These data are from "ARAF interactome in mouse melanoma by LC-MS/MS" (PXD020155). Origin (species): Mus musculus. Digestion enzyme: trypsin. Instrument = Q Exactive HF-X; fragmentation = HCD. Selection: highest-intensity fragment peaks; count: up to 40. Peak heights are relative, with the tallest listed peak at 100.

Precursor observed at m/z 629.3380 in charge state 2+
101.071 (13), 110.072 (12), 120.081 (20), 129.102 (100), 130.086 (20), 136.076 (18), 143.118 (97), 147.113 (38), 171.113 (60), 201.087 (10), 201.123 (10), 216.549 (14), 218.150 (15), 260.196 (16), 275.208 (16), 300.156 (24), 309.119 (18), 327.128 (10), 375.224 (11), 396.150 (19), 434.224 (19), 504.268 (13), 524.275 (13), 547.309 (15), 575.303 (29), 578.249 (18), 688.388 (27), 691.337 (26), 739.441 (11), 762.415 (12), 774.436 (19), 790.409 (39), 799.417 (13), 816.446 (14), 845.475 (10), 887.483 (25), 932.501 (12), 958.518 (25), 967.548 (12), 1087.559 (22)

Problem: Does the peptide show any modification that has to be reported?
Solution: No, there is none to report.

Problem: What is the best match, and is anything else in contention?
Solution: AVEAAQLAEDLK, 99%

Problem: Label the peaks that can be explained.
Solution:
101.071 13 imm Q
110.072 12 ?
120.081 20 ?
129.102 100 y1-H2O
130.086 20 y1-NH3
136.076 18 ?
143.118 97 a2
147.113 38 y1
171.113 60 b2
201.087 10 internal-EA
201.123 10 ?
216.549 14 ?
218.150 15 ?
260.196 16 y2
275.208 16 ?
300.156 24 b3
309.119 18 ?
327.128 10 ?
375.224 11 y3
396.150 19 ?
434.224 19 ?
504.268 13 y4
524.275 13 ?
547.309 15 ?
575.303 29 y5
578.249 18 ?
688.388 27 y6
691.337 26 ?
739.441 11 ?
762.415 12 ?
774.436 19 ?
790.409 39 ?
799.417 13 y7-NH3
816.446 14 y7
845.475 10 ?
887.483 25 y8
932.501 12 ?
958.518 25 y9
967.548 12 ?
1087.559 22 y10